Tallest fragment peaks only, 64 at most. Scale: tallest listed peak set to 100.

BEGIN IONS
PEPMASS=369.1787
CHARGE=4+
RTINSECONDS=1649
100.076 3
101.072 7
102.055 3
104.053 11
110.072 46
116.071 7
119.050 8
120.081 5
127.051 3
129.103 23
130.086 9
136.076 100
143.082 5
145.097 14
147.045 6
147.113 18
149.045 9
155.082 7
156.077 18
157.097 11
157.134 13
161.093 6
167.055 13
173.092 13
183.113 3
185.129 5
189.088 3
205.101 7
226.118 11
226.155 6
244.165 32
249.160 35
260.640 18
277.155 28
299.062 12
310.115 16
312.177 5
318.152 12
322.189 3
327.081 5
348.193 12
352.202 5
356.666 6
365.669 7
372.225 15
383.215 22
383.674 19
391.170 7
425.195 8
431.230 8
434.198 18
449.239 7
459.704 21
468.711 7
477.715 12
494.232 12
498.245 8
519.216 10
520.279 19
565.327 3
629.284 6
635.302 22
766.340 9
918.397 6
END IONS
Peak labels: 104.05 Imm-M | 110.07 Imm-H | 136.08 Imm-Y | 145.10 int. AT-CO | 155.08 int. AT-H2O | 156.08 y1 | 157.13 int. LA-CO | 161.09 int. ST-CO | 173.09 int. AT | 185.13 int. LA | 189.09 int. ST | 249.16 a2 | 260.64 y4^2 | 277.16 b2 | 312.18 y2 | 318.15 y5^2 | 348.19 b3 | 383.22 y3 | 383.67 y6^2 | 425.20 y7-H2O^2 | 431.23 b4-H2O | 434.20 y7^2 | 449.24 b4 | 468.71 y8-H2O^2 | 477.72 y8^2 | 520.28 b5 | 635.30 y5 | 766.34 y6
Call: YLATASTMDHARH - 99%
Chemical formula: C62H96N20O20S | Mass error: +1.8 ppm | Matched intensity: 60% | Backbone bonds with an ion: 11 of 12 | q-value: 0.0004 | Protein: Myelin basic protein (Mbp, P04370) | Protein positions: 146-158 | Taxon: Mus musculus | Neutral mass: 1472.686 Da | Cleavage: one end was not made by the enzyme | Residues whose order the peaks leave open: Y1-L2

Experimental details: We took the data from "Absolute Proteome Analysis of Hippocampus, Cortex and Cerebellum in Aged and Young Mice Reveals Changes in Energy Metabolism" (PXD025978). The sample comes from Mus musculus. The sample: strain: C57BL/10J; extract: SDS lysate, MED FASP LysC and trypsin digest. Enzyme: trypsin. Instrument and fragmentation method: Q Exactive HF, HCD.